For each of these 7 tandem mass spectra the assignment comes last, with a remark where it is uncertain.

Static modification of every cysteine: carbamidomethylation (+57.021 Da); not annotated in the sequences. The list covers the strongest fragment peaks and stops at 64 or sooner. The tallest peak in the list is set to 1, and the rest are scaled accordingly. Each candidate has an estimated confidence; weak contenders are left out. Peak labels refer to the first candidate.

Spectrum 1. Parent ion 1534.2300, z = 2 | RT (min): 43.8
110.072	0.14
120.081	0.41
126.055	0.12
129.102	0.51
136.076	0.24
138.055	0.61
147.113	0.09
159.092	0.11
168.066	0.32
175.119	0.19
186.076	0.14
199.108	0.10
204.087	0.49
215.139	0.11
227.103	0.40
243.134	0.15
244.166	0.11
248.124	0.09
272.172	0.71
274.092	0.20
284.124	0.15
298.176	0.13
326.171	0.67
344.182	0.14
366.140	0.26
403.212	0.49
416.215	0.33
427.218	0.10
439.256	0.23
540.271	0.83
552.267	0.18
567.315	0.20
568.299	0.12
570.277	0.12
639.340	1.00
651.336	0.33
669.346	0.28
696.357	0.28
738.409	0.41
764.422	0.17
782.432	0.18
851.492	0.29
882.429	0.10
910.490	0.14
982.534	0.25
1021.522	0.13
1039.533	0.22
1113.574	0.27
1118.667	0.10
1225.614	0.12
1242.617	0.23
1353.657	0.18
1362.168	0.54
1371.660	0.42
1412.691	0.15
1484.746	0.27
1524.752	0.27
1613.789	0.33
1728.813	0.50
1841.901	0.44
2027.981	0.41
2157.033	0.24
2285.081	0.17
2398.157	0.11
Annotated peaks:
- 110.072: imm H
- 159.092: imm W
- 175.119: y1
- 199.108: internal-TP
- 215.139: a2
- 227.103: internal-PE
- 243.134: b2
- 272.172: y2
- 326.171: b3-H2O
- 344.182: b3
- 403.212: y3
- 427.218: internal-TPEV
- 439.256: internal-PEVL
- 540.271: y4
- 552.267: b5-H2O
- 567.315: internal-PEVLQ
- 570.277: b5
- 639.340: y5
- 651.336: b6-H2O
- 669.346: b6
- 696.357: internal-PEVLQE
- 738.409: y6
- 764.422: b7-H2O
- 782.432: b7
- 851.492: y7
- 910.490: b8
- 982.534: y8
- 1021.522: b9-H2O
- 1039.533: b9
- 1113.574: y9
- 1225.614: b10
- 1242.617: y10
- 1353.657: y11-H2O
- 1362.168: y22^2
- 1371.660: y11
- 1412.691: y23^2
- 1484.746: y12
- 1524.752: p-H2O^2
- 1613.789: y13
- 1728.813: y14
- 1841.901: y15
- 2027.981: y16
- 2157.033: y17
- 2285.081: y18
- 2398.157: y19
Potential peptides: {"ELTPEVLQEWLDELEEMMLVVHMPR isolated at M+1": "strong"}
Formula: C136H216N32O42S3 | Bond coverage: 22 of 24 | Order not shown by the fragments: E1-L2, P4-E5

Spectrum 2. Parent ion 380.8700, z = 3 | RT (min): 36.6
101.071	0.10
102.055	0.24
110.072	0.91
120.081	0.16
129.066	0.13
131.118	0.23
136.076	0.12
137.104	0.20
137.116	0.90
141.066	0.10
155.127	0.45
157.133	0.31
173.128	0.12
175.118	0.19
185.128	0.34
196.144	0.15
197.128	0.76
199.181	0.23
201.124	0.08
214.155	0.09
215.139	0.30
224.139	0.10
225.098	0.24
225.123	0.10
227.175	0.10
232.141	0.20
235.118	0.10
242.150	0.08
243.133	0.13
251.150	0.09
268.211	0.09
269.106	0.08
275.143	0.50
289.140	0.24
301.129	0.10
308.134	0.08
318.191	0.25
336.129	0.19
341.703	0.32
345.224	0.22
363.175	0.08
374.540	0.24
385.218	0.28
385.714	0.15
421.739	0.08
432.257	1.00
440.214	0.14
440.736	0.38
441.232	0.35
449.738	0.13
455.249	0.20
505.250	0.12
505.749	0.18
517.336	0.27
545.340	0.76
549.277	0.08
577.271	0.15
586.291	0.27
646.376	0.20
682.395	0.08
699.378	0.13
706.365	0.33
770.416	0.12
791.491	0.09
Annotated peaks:
- 101.071: a1
- 102.055: imm E
- 110.072: imm H
- 173.128: internal-LS-CO
- 175.118: y1
- 201.124: internal-LS
- 214.155: a2
- 215.139: internal-LE-CO
- 224.139: b2-H2O
- 225.098: internal-SH
- 225.123: b2-NH3
- 232.141: y2
- 242.150: b2
- 243.133: internal-LE
- 251.150: internal-HL
- 289.140: b5-H2O^2
- 341.703: y6^2
- 345.224: y3
- 374.540: p-H2O^3
- 385.218: y7^2
- 432.257: y4
- 440.214: b4-H2O
- 440.736: y8-H2O^2
- 441.232: y8-NH3^2
- 449.738: y8^2
- 545.340: y5
- 577.271: b5-H2O
- 682.395: y6
Potential peptides: {"QLESHLSLGR isolated at M+1": "moderate", "Q[Deamidated]LESHLSLGR": "very weak"}
Deamidation and a 13C precursor both add about 1 Da.

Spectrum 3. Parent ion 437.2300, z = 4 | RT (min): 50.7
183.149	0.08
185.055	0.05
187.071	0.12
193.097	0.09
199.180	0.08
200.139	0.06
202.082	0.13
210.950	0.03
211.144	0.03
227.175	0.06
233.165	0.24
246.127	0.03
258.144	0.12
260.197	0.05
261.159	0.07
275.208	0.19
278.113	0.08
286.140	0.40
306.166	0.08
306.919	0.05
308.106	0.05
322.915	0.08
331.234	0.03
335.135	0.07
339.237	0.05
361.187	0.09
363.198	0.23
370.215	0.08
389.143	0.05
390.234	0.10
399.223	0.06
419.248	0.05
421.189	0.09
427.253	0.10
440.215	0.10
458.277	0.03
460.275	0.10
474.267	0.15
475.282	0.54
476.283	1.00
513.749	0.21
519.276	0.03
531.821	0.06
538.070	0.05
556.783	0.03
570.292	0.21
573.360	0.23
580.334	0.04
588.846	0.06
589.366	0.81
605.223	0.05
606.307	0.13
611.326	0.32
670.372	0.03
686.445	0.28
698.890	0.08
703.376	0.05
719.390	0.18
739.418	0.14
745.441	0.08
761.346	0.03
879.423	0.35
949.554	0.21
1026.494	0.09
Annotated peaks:
- 185.055: b2-H2O
- 306.166: y5^2
- 335.135: internal-GYN
- 339.237: internal-PLK
- 361.187: y3
- 370.215: y6^2
- 389.143: b4-H2O
- 474.267: y4
- 475.282: y8^2
- 531.821: y9^2
- 580.334: y10-NH3^2
- 588.846: y10^2
- 611.326: y5
- 670.372: y11^2
- 698.890: y12^2
- 739.418: y6
- 949.554: y8
Potential peptides: {"SN[Deamidated]FGYNIPLKHLADR": "weak", "SNFGYNIPLKHLADR isolated at M+1": "weak"}
Deamidation and a 13C precursor both add about 1 Da.

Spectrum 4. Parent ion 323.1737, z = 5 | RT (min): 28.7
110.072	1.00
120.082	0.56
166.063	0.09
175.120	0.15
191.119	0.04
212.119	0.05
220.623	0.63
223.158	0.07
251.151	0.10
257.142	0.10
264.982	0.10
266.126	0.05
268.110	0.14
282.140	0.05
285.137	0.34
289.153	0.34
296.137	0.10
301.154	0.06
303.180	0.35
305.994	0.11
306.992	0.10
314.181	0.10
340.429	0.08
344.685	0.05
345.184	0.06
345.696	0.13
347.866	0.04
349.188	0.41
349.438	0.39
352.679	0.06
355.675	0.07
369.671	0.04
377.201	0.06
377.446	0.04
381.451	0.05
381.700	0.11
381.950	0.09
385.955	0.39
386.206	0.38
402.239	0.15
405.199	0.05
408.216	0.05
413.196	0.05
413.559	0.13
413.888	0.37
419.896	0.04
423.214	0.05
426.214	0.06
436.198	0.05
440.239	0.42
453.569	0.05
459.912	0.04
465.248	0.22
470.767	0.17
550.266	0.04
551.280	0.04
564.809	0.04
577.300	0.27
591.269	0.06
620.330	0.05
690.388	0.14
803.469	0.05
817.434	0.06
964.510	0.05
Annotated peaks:
- 110.072: imm H
- 120.082: imm F
- 175.120: y1
- 191.119: a2
- 220.623: y3^2
- 223.158: internal-HL-CO
- 251.151: internal-HL
- 257.142: internal-FH-CO
- 266.126: internal-HQ
- 285.137: internal-FH
- 289.153: y4^2
- 303.180: y2
- 314.181: y7^3
- 345.696: y5^2
- 347.866: y8^3
- 402.239: y6^2
- 413.196: internal-FHQ
- 423.214: y3-NH3
- 440.239: y3
- 465.248: y11^3
- 470.767: y7^2
- 564.809: y9^2
- 577.300: y4
- 620.330: y10-NH3^2
- 690.388: y5
- 803.469: y6
Potential peptides: {"AFHQSTHLIHHQR": "very strong"}
Formula: C71H106N26O18 | Bond coverage: 10 of 12 | Order not shown by the fragments: A1-F2, H3-Q4

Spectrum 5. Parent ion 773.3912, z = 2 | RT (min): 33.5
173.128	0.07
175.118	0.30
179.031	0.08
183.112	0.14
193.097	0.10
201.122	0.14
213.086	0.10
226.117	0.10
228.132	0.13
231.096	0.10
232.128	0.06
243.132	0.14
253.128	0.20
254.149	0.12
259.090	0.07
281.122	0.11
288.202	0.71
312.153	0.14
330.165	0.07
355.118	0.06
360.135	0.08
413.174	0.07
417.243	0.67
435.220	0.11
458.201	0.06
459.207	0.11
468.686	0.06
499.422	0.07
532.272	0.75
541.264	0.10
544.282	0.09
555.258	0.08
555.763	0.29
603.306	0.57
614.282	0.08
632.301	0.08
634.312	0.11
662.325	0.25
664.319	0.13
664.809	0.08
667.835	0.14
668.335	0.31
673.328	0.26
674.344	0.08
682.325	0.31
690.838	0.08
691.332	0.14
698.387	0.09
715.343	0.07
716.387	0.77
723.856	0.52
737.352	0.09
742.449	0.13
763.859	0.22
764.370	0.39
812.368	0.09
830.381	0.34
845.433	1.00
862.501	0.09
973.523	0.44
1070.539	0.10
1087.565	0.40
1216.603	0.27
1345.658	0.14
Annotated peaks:
- 173.128: a2
- 175.118: y1
- 183.112: b2-H2O
- 201.122: b2
- 213.086: internal-TE-H2O
- 231.096: internal-TE
- 243.132: internal-EL
- 259.090: internal-EE
- 288.202: y2
- 312.153: b3-H2O
- 330.165: b3
- 360.135: internal-TEE
- 417.243: y3
- 459.207: b4
- 532.272: y4
- 544.282: y9^2
- 603.306: y5
- 664.319: y11-H2O^2
- 664.809: y11-NH3^2
- 673.328: y11^2
- 698.387: y6-H2O
- 715.343: y12-NH3^2
- 716.387: y6
- 723.856: y12^2
- 764.370: p-H2O^2
- 812.368: b7-H2O
- 830.381: b7
- 845.433: y7
- 973.523: y8
- 1070.539: y9-NH3
- 1087.565: y9
- 1216.603: y10
- 1345.658: y11
Potential peptides: {"VTEENKELAN[Deamidated]ELR": "very strong"}
Formula: C64H108N18O26 | Bond coverage: 12 of 12 | Order not shown by the fragments: none

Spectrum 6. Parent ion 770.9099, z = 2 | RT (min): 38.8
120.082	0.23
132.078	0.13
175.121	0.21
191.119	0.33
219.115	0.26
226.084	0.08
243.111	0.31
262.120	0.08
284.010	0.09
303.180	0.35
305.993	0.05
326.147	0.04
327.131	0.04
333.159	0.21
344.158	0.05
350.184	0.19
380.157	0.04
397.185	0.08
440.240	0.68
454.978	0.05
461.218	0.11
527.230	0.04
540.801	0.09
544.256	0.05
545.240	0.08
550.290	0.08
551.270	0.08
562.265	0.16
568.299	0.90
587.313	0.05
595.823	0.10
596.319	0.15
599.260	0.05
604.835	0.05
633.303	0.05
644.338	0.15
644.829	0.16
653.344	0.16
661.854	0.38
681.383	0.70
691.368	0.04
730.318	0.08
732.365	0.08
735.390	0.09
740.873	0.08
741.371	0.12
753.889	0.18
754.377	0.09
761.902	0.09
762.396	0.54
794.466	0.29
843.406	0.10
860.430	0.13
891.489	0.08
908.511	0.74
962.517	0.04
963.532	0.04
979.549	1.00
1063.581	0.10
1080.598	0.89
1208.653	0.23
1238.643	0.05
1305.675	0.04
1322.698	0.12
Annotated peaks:
- 120.082: imm F
- 175.121: y1
- 191.119: a2
- 219.115: b2
- 243.111: internal-NQ
- 262.120: internal-FN
- 303.180: y2
- 326.147: internal-NQT-H2O
- 333.159: b3
- 344.158: internal-NQT
- 440.240: y3
- 461.218: b4
- 540.801: y9^2
- 544.256: b5-H2O
- 545.240: b5-NH3
- 550.290: y4-H2O
- 551.270: y4-NH3
- 562.265: b5
- 568.299: y4
- 595.823: y10-H2O^2
- 596.319: y10-NH3^2
- 604.835: y10^2
- 633.303: b6
- 653.344: y11-NH3^2
- 661.854: y11^2
- 681.383: y5
- 730.318: b7-NH3
- 735.390: y12^2
- 761.902: p-H2O^2
- 762.396: p-NH3^2
- 794.466: y6
- 843.406: b8-NH3
- 860.430: b8
- 891.489: y7-NH3
- 908.511: y7
- 962.517: y8-NH3
- 979.549: y8
- 1063.581: y9-NH3
- 1080.598: y9
- 1208.653: y10
- 1238.643: b11
- 1305.675: y11-NH3
- 1322.698: y11
Potential peptides: {"AFNQTANLIQHQR": "very strong"}
Formula: C66H105N23O20 | Bond coverage: 12 of 12 | Order not shown by the fragments: none

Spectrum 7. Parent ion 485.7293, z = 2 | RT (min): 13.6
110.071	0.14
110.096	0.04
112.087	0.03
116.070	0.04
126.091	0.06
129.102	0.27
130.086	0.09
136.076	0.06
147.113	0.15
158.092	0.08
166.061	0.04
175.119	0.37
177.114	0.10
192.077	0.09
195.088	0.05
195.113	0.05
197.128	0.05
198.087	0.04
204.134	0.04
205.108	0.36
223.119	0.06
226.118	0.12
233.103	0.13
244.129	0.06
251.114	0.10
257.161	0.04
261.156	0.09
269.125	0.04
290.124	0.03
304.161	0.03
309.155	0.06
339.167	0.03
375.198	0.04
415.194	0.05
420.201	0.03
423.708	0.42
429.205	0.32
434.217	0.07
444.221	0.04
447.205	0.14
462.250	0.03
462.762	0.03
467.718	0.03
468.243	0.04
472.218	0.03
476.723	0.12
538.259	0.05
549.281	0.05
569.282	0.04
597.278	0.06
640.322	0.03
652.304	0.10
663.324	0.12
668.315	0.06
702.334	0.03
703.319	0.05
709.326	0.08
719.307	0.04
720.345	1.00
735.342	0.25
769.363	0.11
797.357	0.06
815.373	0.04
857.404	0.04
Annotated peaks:
- 110.071: imm H
- 112.087: imm R-NH3
- 158.092: y1-NH3
- 175.119: y1
- 195.088: internal-HG
- 223.119: a2
- 233.103: b2-H2O
- 251.114: b2
- 257.161: y2-NH3
- 290.124: b3-H2O
- 420.201: y8-H2O^2
- 429.205: y8^2
- 462.250: y4
- 476.723: p-H2O^2
- 549.281: y5
- 663.324: y6
- 702.334: y7-H2O
- 703.319: y7-NH3
- 720.345: y7
- 857.404: y8
Potential peptides: {"[Acetyl]-AHGNSGMVR": "very strong"}
Formula: C38H63N15O13S | Bond coverage: 6 of 8 | Order not shown by the fragments: G6-V8

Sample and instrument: Organism of origin: Homo sapiens. Digest: trypsin. MS/MS fragmentation: HCD.